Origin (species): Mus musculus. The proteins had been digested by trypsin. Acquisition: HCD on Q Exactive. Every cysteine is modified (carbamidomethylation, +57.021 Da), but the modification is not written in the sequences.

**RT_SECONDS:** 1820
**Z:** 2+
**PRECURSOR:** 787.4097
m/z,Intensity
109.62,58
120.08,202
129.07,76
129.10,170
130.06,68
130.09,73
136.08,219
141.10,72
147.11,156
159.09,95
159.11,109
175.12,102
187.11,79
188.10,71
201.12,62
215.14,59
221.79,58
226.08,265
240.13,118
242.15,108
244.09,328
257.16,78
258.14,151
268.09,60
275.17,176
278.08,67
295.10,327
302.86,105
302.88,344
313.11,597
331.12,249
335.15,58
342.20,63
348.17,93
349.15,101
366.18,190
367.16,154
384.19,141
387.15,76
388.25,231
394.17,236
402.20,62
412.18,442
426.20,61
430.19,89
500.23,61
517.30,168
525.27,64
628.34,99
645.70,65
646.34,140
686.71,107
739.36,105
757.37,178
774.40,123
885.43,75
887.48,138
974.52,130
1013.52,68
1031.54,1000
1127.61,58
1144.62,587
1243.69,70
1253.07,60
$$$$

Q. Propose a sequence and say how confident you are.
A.
1. ENSVLGSIQEELQK (99%)

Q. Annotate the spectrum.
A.
mz,ion
147.11,y1
275.17,y2
388.25,y3
517.30,y4
646.34,y5
774.40,y6
887.48,y7
974.52,y8
1031.54,y9
1144.62,y10
1243.69,y11
244.09,b2
331.12,b3
430.19,b4
129.10,y1-H2O
130.09,y1-NH3
257.16,y2-H2O
258.14,y2-NH3
757.37,y6-NH3
1013.52,y9-H2O
226.08,b2-H2O
313.11,b3-H2O
412.18,b4-H2O
525.27,b5-H2O
402.20,a4
159.11,internal SV-CO
187.11,internal SV
201.12,internal SI
242.15,internal IQ
387.15,internal QEE
500.23,internal IQEE

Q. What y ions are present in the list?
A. y1, y2, y3, y4, y5, y6, y7, y8, y9, y10 and y11.